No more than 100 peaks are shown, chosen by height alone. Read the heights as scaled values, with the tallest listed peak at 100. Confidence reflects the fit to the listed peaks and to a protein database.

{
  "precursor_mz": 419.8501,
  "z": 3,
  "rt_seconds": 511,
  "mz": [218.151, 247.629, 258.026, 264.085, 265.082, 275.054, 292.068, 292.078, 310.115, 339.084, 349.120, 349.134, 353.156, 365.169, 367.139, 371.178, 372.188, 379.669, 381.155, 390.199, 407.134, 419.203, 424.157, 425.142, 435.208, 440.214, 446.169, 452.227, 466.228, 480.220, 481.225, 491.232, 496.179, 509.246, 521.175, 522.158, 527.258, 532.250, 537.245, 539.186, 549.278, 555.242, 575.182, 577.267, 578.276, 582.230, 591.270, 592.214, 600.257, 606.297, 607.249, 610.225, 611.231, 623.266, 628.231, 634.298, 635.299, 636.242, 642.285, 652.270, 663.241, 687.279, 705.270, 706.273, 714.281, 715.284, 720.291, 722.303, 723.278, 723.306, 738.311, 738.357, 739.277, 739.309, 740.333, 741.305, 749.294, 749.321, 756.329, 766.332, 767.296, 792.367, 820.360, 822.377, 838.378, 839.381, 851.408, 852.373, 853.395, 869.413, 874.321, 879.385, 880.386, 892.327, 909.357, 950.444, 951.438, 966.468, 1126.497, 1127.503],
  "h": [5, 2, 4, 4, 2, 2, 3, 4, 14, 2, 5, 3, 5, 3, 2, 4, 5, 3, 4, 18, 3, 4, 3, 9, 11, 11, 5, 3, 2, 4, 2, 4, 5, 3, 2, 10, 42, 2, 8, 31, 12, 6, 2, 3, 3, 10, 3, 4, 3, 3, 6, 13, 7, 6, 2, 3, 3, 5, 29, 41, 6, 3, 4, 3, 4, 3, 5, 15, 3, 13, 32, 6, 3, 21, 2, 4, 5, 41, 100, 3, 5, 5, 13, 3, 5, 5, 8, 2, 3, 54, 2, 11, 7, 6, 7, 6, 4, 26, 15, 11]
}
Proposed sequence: MC(cam)PINDHGDAK
Certainty: 99%
Modifications: carbamidomethylation on C2
Elemental formula: C50H80N16O18S2
Calculated monoisotopic mass: 1256.5278 Da
Mass error: +0.5 ppm
Share of listed intensity explained: 50%
Precursor neutral mass: 1256.528 Da
Peak annotations: 218.151 [y2]; 264.085 [a2]; 292.078 [b2]; 310.115 [int DHG]; 367.139 [int NDH]; 371.178 [int C(cam)PI]; 372.188 [y4-H2O]; 381.155 [int HGDA]; 390.199 [y4]; 424.157 [int NDHG]; 425.142 [int DHGD]; 435.208 [y8 2+]; 440.214 [int PIND]; 480.220 [int INDH]; 481.225 [int INDH M+1]; 509.246 [y5-H2O]; 527.258 [y5]; 555.242 [y10-NH3 2+]; 634.298 [int PINDHG]; 642.285 [y6]; 738.311 [y7-H2O]; 739.309 [y7-H2O M+1]; 756.329 [y7]; 851.408 [y8-H2O]; 869.413 [y8]; 966.468 [y9]; 1126.497 [y10]; 1127.503 [y10 M+1]

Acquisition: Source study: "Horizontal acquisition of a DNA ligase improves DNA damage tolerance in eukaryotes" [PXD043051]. The sample was prepared from Adineta vaga. Conditions of this sample: material: whole animal soluble protein extract. Enzyme used for proteolysis: trypsin. Acquisition was done on timsTOF Pro.